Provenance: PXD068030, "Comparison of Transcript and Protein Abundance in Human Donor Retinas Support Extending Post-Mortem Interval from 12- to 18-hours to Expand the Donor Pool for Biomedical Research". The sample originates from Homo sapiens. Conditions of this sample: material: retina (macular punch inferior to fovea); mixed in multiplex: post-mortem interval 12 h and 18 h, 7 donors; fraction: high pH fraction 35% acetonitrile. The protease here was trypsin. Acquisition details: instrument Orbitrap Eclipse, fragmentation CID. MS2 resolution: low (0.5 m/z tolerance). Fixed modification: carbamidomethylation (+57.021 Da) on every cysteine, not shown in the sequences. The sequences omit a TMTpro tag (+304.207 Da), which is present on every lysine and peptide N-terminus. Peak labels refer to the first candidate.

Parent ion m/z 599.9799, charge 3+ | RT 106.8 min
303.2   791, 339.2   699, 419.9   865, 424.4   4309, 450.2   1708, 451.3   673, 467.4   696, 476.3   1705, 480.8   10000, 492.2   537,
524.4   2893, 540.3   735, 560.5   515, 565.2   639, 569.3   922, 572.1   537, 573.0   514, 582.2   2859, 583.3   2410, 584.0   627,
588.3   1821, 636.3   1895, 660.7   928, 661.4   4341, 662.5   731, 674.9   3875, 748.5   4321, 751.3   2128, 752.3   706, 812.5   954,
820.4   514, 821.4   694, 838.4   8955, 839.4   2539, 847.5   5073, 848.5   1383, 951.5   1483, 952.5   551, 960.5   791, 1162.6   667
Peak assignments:
303.2,y2
419.9,y6++
424.4,b4++
450.2,y3
451.3,y3 isotope
467.4,y7-H2O++
476.3,y7++
480.8,b5++
524.4,b6++
569.3,y8++
582.2,b7++
636.3,y4
661.4,b3
662.5,b3 isotope
674.9,b8++
748.5,b9++
751.3,y5
752.3,y5 isotope
812.5,b10++
820.4,y6-H2O
821.4,y6-NH3
838.4,y6
839.4,y6 isotope
847.5,b4
848.5,b4 isotope
951.5,y7
952.5,y7 isotope
960.5,b5
1162.6,b7
Rank 1: LDQWLSDWFQR
Conf.: very high, 99%
PTMs: only the fixed ones | Formula: C78[13C]7H121N19[15N]2O22 | Monoisotopic mass: 1796.9171 Da | Intensity explained: 87% | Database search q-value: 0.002 | Protein: 1-phosphatidylinositol 4,5-bisphosphate phosphodiesterase delta-4 (PLCD4, Q9BRC7) | Measured neutral mass: 1796.918 Da